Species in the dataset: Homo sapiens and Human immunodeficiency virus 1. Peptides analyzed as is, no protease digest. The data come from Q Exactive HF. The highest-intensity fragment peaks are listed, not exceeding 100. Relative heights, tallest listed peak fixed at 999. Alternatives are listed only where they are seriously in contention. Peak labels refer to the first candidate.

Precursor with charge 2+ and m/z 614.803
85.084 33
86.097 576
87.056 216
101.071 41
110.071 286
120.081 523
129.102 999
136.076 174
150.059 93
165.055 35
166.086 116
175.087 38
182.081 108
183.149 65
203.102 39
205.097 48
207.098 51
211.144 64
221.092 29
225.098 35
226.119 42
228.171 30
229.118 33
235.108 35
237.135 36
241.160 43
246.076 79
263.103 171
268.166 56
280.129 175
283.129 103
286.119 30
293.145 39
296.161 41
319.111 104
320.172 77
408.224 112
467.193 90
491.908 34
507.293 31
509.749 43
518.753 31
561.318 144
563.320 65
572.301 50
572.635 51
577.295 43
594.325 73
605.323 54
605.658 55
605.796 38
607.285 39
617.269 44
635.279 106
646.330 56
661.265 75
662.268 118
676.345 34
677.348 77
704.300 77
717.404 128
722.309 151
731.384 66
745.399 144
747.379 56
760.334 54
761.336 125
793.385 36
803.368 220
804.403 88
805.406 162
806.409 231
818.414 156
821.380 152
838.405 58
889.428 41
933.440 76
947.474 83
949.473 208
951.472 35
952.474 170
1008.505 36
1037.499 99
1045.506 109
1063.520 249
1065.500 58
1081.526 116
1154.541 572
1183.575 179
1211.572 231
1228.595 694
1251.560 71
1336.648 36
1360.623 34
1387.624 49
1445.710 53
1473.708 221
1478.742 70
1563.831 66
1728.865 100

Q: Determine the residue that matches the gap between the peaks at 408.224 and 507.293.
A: Delta = 99.069; match: valine (V) (residue mass 99.068).

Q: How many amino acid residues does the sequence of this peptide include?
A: The peptide has 11 residues.

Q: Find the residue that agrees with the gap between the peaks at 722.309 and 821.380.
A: Gap 99.071: valine (V), residue mass 99.068.

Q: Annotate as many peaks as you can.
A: 166.086: y1, 280.129: y2, 408.224: y3, 507.293: y4, 594.325: y5, 731.384: y6, 818.414: y7, 933.440: y8, 296.161: b3, 635.279: b6, 722.309: b7, 821.380: b8, 949.473: b9, 1063.520: b10, 263.103: y2-NH3, 577.295: y5-NH3, 617.269: b6-H2O, 704.300: b7-H2O, 803.368: b8-H2O, 1045.506: b10-H2O, 268.166: a3, 607.285: a6, 793.385: a8, 605.796: precursor-H2O^2+, 1228.595: precursor, 86.097: imm(L/I), 87.056: imm(N), 101.071: imm(Q), 110.071: imm(H), 120.081: imm(F)

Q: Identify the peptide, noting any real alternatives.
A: [Gln->pyro-Glu]-QAIDSHSVKNF
Estimated confidence: confident, 99%

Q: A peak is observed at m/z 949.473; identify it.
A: Ion: b9. m/z: 949.473. Corresponds to the first 9 residues (QAIDSHSVK), charge 1+.

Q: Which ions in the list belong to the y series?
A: y1, y2, y3, y4, y5, y6, y7 and y8.

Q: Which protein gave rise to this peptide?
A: Transforming acidic coiled-coil-containing protein 1 (TACC1, O75410, Homo sapiens), residues 125 to 135.